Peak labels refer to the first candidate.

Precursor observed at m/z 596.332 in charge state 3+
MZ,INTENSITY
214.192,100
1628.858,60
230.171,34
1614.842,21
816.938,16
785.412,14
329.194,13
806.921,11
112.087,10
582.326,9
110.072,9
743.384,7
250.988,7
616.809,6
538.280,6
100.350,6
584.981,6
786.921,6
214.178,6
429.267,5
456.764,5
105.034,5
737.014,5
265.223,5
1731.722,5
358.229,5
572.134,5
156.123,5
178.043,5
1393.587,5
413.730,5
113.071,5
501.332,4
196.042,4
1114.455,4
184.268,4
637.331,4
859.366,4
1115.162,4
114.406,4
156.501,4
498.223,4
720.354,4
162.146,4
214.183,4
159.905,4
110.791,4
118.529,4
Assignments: y3 +GPR at 329.194, y6 +EER at 743.384, b1 +[TMT6plex]-Q at 358.229, b2 +A at 429.267, imm(R-NH3) at 112.087, intact tag at 230.171
Interpretation: [TMT6plex]-QAEK[TMT6plex]EEERGPR
Confidence in the match: high
Modifications: a TMT 6/10/11-plex tag on the N-terminus and a TMT 6/10/11-plex tag on K4
Chemical formula: C69[13C]8H129N21[15N]2O25
Monoisotopic mass: 1785.9739 Da
Bonds covered: 4 of 10
Species: Homo sapiens
Precursor neutral mass: 1785.974 Da

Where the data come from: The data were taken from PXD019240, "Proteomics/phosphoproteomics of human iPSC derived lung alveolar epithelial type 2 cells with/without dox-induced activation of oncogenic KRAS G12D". Sample source (organism): Homo sapiens. The sample: strain: iPSC line with NKX2-1 GFP and SFTPC tdTomato reporters; material: iPSC-derived alveolar epithelial type 2 cells; genotype: doxycycline-inducible KRAS G12D in AAVS1; extract: whole proteome; tmt mix: doxycycline vs vehicle. Cleavage enzyme: trypsin. Instrument: Q Exactive HF-X. Fragment peaks have been charge-reduced to 1+ wherever their charge could be determined.